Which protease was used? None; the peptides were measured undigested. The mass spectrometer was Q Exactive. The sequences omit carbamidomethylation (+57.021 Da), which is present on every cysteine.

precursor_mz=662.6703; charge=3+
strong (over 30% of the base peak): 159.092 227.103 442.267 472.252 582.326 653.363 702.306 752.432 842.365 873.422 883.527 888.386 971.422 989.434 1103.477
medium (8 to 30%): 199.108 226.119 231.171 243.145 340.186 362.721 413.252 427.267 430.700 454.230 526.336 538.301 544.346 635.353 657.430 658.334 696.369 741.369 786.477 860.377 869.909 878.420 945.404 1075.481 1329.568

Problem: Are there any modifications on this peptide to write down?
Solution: No reportable modification.

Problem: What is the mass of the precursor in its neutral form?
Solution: 1984.989 Da [(m/z − 1.00728) × 3].

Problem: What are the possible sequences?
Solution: DDIRSDWTNPEINKAVL
Confidence: very high
Other possibilities: none

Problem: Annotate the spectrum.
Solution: 159.09: Imm-W | 199.11: int. PE-CO | 227.10: int. PE | 231.17: y2 | 243.15: int. NK | 340.19: int. PEI | 413.25: int. NKAV | 427.27: int. INKA | 442.27: y8++ | 454.23: int. NPEI | 472.25: int. DIRS | 544.35: y5 | 582.33: int. PEINK | 653.36: int. PEINKA | 657.43: y6 | 702.31: b6 | 786.48: y7 | 869.91: b15-NH3++ | 878.42: b15++ | 883.53: y8 | 888.39: b7 | 971.42: b8-H2O | 989.43: b8 | 1075.48: a9 | 1103.48: b9 | 1329.57: b11

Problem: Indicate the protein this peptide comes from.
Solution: ER membrane protein complex subunit 8 (Emc8, O70378, Mus musculus), residues 188 to 204 (not unique: other genes encoding it, 1).